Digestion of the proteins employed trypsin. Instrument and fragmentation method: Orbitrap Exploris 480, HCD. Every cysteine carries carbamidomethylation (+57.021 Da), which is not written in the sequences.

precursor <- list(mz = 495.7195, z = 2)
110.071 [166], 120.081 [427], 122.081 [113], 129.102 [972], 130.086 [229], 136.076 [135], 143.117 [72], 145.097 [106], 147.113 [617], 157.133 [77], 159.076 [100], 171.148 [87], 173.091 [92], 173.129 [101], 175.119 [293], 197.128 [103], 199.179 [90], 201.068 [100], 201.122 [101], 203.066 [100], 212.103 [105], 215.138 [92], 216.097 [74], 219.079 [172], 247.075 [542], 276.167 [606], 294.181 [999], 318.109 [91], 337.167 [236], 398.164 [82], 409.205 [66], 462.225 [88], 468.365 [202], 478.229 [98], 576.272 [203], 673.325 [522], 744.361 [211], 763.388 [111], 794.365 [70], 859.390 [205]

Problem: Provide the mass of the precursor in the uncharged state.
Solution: 989.424 Da, obtained as 2 × (m/z − 1.00728).

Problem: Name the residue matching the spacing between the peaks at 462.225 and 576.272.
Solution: Between the peaks lies a gap of 114.047, matching asparagine (N), for which the residue mass is 114.043.

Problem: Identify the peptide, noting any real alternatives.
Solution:
#1 MDAPNADTR (confidence 99%)

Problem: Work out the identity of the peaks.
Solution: y1 = 175.119, a2 = 219.079, b2 = 247.075, y2 = 276.167, b3 = 318.109, y6++ = 337.167, int(DAPN) = 398.164, y4 = 462.225, y5 = 576.272, y6 = 673.325, y7 = 744.361, y8 = 859.390

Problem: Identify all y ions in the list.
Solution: y1, y2, y4, y5, y6, y7 and y8.

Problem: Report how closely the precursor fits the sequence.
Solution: We calculate m/z 495.7191, so the error is +0.8 ppm.

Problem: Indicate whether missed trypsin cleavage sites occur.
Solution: No.

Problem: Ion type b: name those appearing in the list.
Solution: b2 and b3.